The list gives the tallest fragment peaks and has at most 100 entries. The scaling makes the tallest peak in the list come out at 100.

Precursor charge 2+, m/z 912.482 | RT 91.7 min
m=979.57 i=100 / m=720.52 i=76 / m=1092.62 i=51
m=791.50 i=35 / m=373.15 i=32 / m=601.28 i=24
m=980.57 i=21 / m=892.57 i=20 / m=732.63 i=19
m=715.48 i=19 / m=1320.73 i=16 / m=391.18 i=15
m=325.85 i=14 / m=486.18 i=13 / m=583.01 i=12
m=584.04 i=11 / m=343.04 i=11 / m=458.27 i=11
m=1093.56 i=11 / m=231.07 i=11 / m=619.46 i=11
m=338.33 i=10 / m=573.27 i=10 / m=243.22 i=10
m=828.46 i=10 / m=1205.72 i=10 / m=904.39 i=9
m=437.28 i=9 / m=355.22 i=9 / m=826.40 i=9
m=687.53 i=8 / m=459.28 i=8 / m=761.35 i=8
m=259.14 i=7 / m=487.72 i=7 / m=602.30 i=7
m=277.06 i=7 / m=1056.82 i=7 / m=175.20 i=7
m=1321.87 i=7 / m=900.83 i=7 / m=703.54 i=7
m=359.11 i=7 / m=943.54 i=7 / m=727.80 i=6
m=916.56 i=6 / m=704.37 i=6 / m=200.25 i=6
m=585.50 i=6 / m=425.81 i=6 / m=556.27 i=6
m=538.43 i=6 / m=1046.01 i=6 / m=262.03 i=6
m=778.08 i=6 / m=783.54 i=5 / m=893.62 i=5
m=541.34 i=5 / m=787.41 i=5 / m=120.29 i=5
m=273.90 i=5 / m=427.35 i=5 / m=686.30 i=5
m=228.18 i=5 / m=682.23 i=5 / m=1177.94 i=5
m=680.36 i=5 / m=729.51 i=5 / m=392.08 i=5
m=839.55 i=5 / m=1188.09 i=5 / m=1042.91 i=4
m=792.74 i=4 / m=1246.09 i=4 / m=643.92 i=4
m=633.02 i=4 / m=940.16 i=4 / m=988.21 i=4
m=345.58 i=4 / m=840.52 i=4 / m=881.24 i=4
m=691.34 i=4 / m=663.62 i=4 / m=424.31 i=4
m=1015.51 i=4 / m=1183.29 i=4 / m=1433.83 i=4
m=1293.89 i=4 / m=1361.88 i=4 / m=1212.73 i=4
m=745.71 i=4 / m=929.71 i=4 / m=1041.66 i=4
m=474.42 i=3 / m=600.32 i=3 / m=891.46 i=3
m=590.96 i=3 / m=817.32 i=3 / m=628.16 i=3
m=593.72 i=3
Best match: EFNLDLISTAPSVVYR
Chance of being right: 99%
Monoisotopic mass: 1822.9465 Da
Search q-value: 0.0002
Protein match: Elongation factor 4 (lepA, B7KR78)
Protein's organism: Methylorubrum extorquens
Measured neutral mass: 1822.949 Da
Residues whose order the peaks leave open: E1-N3, P11-V13
Peak labels:
120.29	Imm-F
175.20	y1
259.14	b2-H2O
338.33	y2
373.15	b3-H2O
391.18	b3
392.08	b3+i
437.28	y3
486.18	b4-H2O
601.28	b5-H2O
619.46	b5
703.54	y6-NH3
715.48	b6-NH3
720.52	y6
791.50	y7
828.46	b7-NH3
892.57	y8
893.62	y8+i
979.57	y9
980.57	y9+i
1015.51	b9-H2O
1092.62	y10
1093.56	y10+i
1205.72	y11
1320.73	y12
1321.87	y12+i
1433.83	y13

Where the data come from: The biological source of the sample is Methylorubrum extorquens PA1. The protease used was trypsin. Spectra were recorded on Orbitrap Fusion using HCD fragmentation. Expect fragment mass errors of up to 0.5 m/z.